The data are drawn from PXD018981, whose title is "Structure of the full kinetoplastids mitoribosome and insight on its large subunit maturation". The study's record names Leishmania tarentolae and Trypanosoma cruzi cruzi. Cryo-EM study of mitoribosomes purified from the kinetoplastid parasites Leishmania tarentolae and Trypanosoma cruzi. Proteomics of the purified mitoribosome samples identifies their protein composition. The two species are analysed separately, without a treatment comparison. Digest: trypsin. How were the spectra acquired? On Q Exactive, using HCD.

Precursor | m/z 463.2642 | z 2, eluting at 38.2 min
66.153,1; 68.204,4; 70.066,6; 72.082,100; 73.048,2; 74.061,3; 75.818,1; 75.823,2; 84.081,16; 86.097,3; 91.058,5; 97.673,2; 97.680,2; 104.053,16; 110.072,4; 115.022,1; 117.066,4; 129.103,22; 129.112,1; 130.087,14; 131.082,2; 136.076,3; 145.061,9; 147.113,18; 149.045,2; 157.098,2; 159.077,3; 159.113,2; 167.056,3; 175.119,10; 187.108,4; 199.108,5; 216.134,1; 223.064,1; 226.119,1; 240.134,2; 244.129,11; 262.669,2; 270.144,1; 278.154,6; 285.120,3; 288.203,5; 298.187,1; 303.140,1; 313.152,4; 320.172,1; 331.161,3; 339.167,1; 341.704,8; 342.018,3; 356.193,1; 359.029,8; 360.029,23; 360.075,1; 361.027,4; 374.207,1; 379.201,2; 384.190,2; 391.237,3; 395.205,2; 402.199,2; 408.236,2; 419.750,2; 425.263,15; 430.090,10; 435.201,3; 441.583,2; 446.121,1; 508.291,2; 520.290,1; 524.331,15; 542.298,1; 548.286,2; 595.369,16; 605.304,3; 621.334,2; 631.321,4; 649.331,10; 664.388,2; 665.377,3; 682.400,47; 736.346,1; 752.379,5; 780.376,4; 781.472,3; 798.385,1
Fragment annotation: y1 175.119, y2 288.203, y3 425.263, y4 524.331, y4(2+) 262.669, y5 595.369, y5(2+) 298.187, y6 682.400, y6(2+) 341.704, y7 781.472, y7(2+) 391.237, y8(2+) 419.750, b2 145.061, b3 244.129, b4 331.161, b5 402.199, y3-NH3 408.236, y6-H2O 664.388, y6-NH3 665.377, b3-H2O 226.119, b4-H2O 313.152, b5-H2O 384.190, a2 117.066, a3 216.134, a5 374.207, int GV-CO 129.103, int SA-CO 131.082, int GV 157.098, int SA 159.077, int VS-CO 159.113, int VS 187.108, int SAVH 395.205, imm(V) 72.082, imm(L/I) 86.097, imm(H) 110.072, imm(R) 129.112
Leading candidate: SGVSAVHLR
Confidence in the match: very high
Not ruled out: -
Modified residues: none | Formula: C39H68N14O12 | Error: -0.3 ppm | Share of listed intensity explained: 59% | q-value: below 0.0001 | Protein match: Fungal lipase-type domain-containing protein (LtaPh_3521900, A0A640KYU5) | Residues: 212-220